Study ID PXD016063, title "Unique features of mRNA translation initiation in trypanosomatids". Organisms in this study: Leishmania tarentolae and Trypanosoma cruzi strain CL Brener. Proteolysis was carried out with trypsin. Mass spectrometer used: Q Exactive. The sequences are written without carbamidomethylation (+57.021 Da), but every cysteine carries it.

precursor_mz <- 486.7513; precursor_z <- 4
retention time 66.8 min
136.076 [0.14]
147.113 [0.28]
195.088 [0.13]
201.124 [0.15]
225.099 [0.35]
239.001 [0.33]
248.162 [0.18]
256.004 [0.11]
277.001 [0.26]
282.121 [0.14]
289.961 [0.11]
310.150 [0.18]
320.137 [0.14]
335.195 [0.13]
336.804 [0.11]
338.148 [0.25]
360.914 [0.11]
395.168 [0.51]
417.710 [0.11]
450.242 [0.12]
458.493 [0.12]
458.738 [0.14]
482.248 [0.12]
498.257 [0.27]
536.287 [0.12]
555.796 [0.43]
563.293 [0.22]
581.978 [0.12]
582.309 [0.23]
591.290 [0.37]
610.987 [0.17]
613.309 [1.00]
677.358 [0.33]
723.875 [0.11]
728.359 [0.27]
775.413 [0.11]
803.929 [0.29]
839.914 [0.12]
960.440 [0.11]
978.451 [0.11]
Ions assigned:
147.11,y1 +K
248.16,y2 +T
335.20,y3 +S
498.26,y4 +Y
555.80,y9++
613.31,y10++ +D
677.36,y11++ +K
775.41,y13++ +PV
803.93,y14++ +G
536.29,y14+++
581.98,y15+++ +H
610.99,y16+++ +S
458.49,y16++++
338.15,b3 +(ac)-ASH
395.17,b4 +G
591.29,b6 +PV
417.71,b8++ +KD
723.88,b13++
320.14,b3-H2O
839.91,b15-H2O++
310.15,a3
563.29,a6
482.25,p-H2O++++
195.09,int HG
225.10,int SH
282.12,int SHG
136.08,imm. Y
582.31,y15+++ M+1
Top candidate: (ac)-ASHGPVKDIERVDYSTK
Confidence in the match: 99%
Modifications: acetylation on the N-terminus
Calculated monoisotopic mass: 1942.9749 Da
Intensity explained: 77%
Neutral mass: 1942.976 Da
Residues whose order the peaks leave open: P5-V6, I9-D13